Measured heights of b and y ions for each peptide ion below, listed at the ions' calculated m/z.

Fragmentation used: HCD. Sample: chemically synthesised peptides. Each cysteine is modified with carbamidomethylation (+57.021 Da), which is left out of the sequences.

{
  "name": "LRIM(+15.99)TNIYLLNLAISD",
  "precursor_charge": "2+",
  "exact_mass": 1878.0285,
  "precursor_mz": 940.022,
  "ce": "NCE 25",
  "m_z": [1545.882, 1474.845, 1361.761, 1247.718, 1134.641, 1134.634, 1021.556, 1021.550, 858.493, 858.487, 773.445, 745.409, 745.403, 737.926, 681.384, 624.363, 567.821, 511.279, 405.198, 334.161, 221.077],
  "relInt": [17, 15, 13, 31, 36, 36, 26, 26, 21, 21, 34, 12, 12, 100, 65, 35, 29, 13, 8, 8, 20],
  "ann": ["b_13", "b_12", "b_11", "b_10", "y_10", "b_9", "y_9", "b_8", "y_8", "b_7", "b_13++", "y_7", "b_6", "b_12++", "b_11++", "b_10++", "b_9++", "b_8++", "y_4", "y_3", "y_2"]
}

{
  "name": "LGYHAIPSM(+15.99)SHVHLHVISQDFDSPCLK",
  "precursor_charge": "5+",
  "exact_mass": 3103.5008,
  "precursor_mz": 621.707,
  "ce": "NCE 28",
  "m_z": [898.457, 898.443, 866.408, 848.922, 834.406, 796.064, 780.393, 747.041, 723.851, 719.339, 708.698, 666.012, 655.356, 637.002, 605.787, 604.312, 599.307, 599.298, 542.272, 517.280, 471.235, 433.707, 420.228, 420.224, 328.182, 302.660, 260.197, 259.144, 171.113, 147.113],
  "relInt": [7, 7, 7, 12, 14, 4, 5, 100, 3, 60, 7, 13, 9, 18, 5, 41, 19, 19, 11, 42, 5, 4, 6, 6, 3, 5, 4, 9, 5, 11],
  "ann": ["b_16++", "y_15++", "y_7", "b_15++", "b_22+++", "b_21+++", "b_14++", "b_20+++", "b_13++", "y_6", "b_19+++", "b_18+++", "b_6", "b_17+++", "b_11++", "y_5", "b_16+++", "y_15+++", "b_5", "y_4", "b_4", "y_7++", "y_3", "b_8++", "b_6++", "y_5++", "y_2", "y_4++", "b_2", "y_1"]
}

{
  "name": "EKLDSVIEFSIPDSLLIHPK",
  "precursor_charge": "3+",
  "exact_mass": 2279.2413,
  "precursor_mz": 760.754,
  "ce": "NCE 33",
  "m_z": [1261.667, 1148.583, 1061.551, 1019.588, 922.536, 914.483, 807.509, 785.440, 720.477, 672.356, 607.393, 510.298, 494.309, 381.224, 371.229, 258.145, 244.166, 147.113],
  "relInt": [3, 11, 4, 100, 17, 20, 25, 13, 6, 10, 14, 40, 10, 37, 7, 7, 31, 3],
  "ann": ["b_11", "b_10", "b_9", "y_9", "y_8", "b_8", "y_7", "b_7", "y_6", "b_6", "y_5", "y_9++", "y_4", "y_3", "b_3", "b_2", "y_2", "y_1"]
}

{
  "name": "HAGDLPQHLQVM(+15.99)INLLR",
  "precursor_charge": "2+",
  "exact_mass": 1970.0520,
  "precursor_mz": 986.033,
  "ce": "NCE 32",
  "m_z": [1762.963, 1590.915, 1477.831, 1380.778, 1343.652, 1252.719, 1196.617, 1115.661, 1097.549, 1002.576, 969.490, 917.504, 881.985, 874.518, 856.406, 842.435, 795.961, 785.893, 775.449, 739.419, 719.347, 628.414, 626.863, 591.289, 515.330, 494.236, 401.287, 381.152, 288.203, 266.125, 209.103, 175.119],
  "relInt": [3, 11, 53, 5, 3, 15, 6, 16, 10, 16, 18, 18, 23, 9, 23, 5, 25, 8, 9, 14, 19, 7, 10, 5, 11, 100, 5, 96, 7, 6, 50, 25],
  "ann": ["y_15", "y_13", "y_12", "y_11", "b_12", "y_10", "b_11", "y_9", "b_10", "y_8", "b_9", "y_16++", "y_15++", "y_7", "b_8", "b_15++", "y_13++", "b_14++", "y_6", "y_12++", "b_7", "y_5", "y_10++", "b_6", "y_4", "b_5", "y_3", "b_4", "y_2", "b_3", "b_2", "y_1"]
}

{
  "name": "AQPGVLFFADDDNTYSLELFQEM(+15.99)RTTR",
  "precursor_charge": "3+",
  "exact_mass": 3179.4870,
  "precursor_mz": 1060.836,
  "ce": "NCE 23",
  "m_z": [1491.203, 1364.632, 1308.090, 1276.584, 1234.555, 1161.021, 1125.503, 1067.989, 1010.476, 952.962, 931.504, 860.466, 713.398, 566.330, 453.246, 354.177, 200.103, 175.119],
  "relInt": [35, 50, 68, 20, 77, 56, 24, 14, 21, 8, 11, 20, 32, 52, 56, 13, 100, 10],
  "ann": ["y_25++", "y_22++", "y_21++", "b_12", "y_20++", "y_19++", "y_18++", "y_17++", "y_16++", "y_15++", "b_9", "b_8", "b_7", "b_6", "b_5", "b_4", "b_2", "y_1"]
}

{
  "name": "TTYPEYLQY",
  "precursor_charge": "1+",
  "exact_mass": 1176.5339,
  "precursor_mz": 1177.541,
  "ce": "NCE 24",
  "m_z": [1076.494, 996.467, 975.446, 868.409, 812.383, 755.325, 715.330, 592.261, 586.287, 463.219, 423.224, 366.166, 310.140],
  "relInt": [1, 22, 21, 30, 100, 26, 1, 9, 9, 1, 3, 2, 5],
  "ann": ["y_8", "b_8", "y_7", "b_7", "y_6", "b_6", "y_5", "b_5", "y_4", "b_4", "y_3", "b_3", "y_2"]
}